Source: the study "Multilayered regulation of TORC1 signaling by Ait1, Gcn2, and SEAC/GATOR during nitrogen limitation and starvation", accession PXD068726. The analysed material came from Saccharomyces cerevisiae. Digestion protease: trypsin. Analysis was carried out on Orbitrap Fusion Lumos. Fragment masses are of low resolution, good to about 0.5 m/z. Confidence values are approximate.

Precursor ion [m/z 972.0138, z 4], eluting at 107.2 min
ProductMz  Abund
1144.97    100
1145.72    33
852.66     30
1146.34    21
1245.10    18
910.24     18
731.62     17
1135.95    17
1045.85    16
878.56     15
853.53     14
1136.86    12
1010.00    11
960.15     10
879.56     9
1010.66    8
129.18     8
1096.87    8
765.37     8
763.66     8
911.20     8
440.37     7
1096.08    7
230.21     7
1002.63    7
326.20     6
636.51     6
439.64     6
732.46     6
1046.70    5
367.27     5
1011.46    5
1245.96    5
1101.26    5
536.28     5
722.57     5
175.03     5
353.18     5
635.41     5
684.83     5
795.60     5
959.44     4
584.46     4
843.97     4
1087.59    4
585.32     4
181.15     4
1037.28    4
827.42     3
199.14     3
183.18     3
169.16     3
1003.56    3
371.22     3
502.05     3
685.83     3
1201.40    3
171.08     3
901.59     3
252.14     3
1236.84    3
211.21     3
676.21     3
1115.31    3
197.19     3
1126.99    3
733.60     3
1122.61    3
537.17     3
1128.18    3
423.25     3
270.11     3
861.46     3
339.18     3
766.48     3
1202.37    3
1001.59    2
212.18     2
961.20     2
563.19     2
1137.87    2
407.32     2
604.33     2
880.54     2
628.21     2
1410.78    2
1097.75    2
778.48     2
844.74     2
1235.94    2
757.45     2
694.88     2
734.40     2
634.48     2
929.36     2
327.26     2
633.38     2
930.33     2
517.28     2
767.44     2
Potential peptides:
1. TKPLPVEPAS(ph)PSISLPTATVDNQPSGQVDSRPLHIR: 0.75
2. TKPLPVEPASPS(ph)ISLPTATVDNQPSGQVDSRPLHIR: 0.10
3. TKPLPVEPASPSIS(ph)LPTATVDNQPSGQVDSRPLHIR: 0.10
Taxon: Saccharomyces cerevisiae
Fragment matches, taking the likeliest candidate: y21^2 1144.97, y15^2 852.66, y23^2 1245.10, y16^2 910.24, y13^2 731.62, y21-H2O^2 or y21-NH3^2 1135.95, y19^2 1045.85, y7 878.56, y18^2 1010.00, y7 M+1 879.56, b7 765.37, b4 440.37, y20^2 1096.08, b2 230.21, b10-H3PO4 1002.63, b6 636.51, y1 175.03, y5 635.41, b10-H3PO4 M+1 1003.56, b10-H3PO4^2 502.05, b7 M+1 766.48